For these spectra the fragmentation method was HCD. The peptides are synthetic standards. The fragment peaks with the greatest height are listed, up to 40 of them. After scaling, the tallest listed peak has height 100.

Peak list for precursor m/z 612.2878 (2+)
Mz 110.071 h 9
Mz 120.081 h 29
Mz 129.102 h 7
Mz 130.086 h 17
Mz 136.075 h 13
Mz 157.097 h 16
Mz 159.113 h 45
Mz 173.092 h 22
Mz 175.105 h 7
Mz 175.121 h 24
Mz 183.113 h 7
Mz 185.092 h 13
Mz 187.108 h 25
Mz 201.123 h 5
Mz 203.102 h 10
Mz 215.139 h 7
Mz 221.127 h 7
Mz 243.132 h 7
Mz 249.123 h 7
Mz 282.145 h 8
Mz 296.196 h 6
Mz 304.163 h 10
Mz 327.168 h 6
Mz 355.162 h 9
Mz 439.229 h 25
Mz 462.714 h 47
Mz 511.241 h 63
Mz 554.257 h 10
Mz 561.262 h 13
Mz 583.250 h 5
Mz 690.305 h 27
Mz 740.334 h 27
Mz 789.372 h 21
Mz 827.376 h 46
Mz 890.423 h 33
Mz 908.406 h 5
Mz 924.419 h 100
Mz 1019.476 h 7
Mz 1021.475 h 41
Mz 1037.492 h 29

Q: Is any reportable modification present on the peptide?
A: No, nothing to report.

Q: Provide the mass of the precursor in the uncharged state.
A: That works out to 1222.561 Da: (m/z − 1.00728) × 2.

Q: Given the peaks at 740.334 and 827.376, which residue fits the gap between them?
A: The step is 87.042; serine (S) has residue mass 87.032 and matches it.

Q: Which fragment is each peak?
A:
175.121  y1+
439.229  y3+
554.257  y4+
740.334  y5+
827.376  y6+
924.419  y7+
462.714  y7++
1021.475  y8+
511.241  y8++
203.102  b2+
185.092  b2-H2O+
282.145  b3-H2O+
175.105  a2+
583.250  int. PPSWD
136.075  imm Y

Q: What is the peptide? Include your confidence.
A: {"TTPPSWDYTR": "99%"}

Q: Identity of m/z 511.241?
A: That's y8++ at m/z 511.241, in other words the last 8 residues (PPSWDYTR), charge 2+.

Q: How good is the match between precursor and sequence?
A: The theoretical value, m/z 612.2882, yields a relative error of -0.7 ppm.

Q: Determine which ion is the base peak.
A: The peak at m/z 924.419 belongs to y7+, i.e. the last 7 residues (PSWDYTR), charge 1+.